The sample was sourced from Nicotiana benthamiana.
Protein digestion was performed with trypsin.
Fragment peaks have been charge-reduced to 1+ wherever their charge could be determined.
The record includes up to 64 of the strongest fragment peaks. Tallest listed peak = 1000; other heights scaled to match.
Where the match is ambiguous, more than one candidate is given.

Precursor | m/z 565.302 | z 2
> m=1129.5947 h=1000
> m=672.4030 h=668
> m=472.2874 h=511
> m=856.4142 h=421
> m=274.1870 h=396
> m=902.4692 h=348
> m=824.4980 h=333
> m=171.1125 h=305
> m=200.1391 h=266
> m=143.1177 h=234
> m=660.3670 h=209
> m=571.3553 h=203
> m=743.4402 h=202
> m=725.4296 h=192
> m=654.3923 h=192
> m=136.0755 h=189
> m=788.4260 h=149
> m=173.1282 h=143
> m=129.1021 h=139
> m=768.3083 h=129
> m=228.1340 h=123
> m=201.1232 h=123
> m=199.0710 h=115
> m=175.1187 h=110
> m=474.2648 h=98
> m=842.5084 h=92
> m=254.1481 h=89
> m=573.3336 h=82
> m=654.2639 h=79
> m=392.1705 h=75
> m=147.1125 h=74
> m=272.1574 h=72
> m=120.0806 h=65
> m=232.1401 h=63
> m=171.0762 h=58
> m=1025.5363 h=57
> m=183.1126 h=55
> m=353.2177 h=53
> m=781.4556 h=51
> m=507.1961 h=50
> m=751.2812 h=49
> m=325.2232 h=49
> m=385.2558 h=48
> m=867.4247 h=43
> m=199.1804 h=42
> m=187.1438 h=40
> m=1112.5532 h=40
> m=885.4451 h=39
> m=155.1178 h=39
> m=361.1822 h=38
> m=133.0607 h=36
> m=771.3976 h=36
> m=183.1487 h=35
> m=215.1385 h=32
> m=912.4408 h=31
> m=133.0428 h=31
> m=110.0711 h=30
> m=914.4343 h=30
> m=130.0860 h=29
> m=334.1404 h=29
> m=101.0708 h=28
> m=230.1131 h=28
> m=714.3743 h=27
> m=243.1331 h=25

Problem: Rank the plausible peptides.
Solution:
1. NLNQSVLEGR (99%)

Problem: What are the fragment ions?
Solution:
ion	m/z
y1 +R	175.1187
y2 +G	232.1401
y3 +E	361.1822
y4 +L	474.2648
y5 +V	573.3336
y6 +S	660.3670
y7 +Q	788.4260
y8 +N	902.4692
b2 +NL	228.1340
y7-NH3	771.3976
y8-NH3	885.4451
a2	200.1391
precursor	1129.5947
immonium Q	101.0708

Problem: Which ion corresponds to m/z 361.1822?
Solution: The peak at m/z 361.1822 comes from y3, that is, the last 3 residues (EGR), charge 1+.